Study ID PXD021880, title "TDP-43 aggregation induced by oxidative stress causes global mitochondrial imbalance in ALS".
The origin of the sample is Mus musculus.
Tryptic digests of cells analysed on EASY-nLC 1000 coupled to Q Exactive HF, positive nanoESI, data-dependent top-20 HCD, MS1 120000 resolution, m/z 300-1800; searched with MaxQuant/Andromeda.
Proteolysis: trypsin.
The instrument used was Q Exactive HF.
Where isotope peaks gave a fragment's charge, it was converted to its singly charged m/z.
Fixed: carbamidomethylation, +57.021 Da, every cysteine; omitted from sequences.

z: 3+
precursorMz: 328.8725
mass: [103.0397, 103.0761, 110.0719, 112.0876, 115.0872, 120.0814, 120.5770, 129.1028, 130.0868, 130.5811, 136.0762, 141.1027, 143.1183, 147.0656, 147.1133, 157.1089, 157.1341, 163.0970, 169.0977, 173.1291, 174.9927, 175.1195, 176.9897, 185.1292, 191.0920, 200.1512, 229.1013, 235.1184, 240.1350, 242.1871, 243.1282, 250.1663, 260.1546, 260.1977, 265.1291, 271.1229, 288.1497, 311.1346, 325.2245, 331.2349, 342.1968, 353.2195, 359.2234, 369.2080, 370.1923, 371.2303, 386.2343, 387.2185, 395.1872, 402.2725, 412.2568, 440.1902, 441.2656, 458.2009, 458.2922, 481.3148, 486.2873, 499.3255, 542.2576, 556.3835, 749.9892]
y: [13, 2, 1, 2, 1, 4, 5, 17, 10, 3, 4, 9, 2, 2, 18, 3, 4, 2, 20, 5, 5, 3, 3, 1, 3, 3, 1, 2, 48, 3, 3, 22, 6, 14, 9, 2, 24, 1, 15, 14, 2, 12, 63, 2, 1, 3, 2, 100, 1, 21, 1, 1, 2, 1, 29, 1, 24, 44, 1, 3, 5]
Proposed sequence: RMVVPAALK [confident]
Elemental formula: C44H81N13O10S; Share of listed intensity explained: 81%; Bonds covered: 7 of 8; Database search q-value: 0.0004; Order not fixed by the main ion series: R1-M2
Fragment ions:
mz,ion
387.22,b3
359.22,a3
240.14,PAA internal
499.33,y5
458.29,a4
486.29,b4
288.15,b2
250.17,y5 2+
402.27,y4
169.10,PA internal
147.11,y1
129.10,y1-H2O
260.20,y2
331.23,y3
353.22,PAAL internal
130.09,y1-NH3
141.10,PA-CO internal
260.15,a2
157.13,AL-CO internal
242.19,y2-H2O
271.12,b2-NH3
112.09,immonium R-NH3
369.21,b3-H2O
370.19,b3-NH3
185.13,AL internal